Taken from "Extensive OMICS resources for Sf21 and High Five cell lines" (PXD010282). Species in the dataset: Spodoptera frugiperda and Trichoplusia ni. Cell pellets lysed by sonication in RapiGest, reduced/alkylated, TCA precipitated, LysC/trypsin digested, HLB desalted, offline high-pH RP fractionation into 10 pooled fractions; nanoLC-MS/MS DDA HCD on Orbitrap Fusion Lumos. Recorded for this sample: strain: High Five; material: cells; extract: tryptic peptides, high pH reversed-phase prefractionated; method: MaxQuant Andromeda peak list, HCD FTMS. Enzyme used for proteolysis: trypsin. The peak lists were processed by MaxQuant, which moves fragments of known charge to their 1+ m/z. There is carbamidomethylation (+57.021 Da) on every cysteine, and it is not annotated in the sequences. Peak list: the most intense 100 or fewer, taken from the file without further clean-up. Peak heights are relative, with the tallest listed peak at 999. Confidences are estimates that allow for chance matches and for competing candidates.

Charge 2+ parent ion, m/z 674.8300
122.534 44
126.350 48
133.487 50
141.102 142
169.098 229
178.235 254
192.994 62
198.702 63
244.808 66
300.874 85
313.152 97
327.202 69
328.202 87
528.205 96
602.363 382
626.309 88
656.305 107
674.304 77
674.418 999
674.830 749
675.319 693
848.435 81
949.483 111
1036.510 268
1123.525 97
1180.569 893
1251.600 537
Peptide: PAGSSTMDGLREK, near certain
Elemental formula: C54H93N17O21S | Calculated monoisotopic mass: 1347.6453 Da | Explained intensity: 55% | Bond coverage: 6 of 12 | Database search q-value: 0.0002 | Taxon: Trichoplusia ni | Order taken from the database: G3-S4, M7-D8, G9-K13
Annotated peaks:
m/z 602.363: y5+
m/z 848.435: y7+
m/z 949.483: y8+
m/z 1036.510: y9+
m/z 1180.569: y11+
m/z 1251.600: y12+
m/z 626.309: y12++
m/z 169.098: b2+
m/z 313.152: b4+
m/z 141.102: a2+
m/z 674.830: precursor++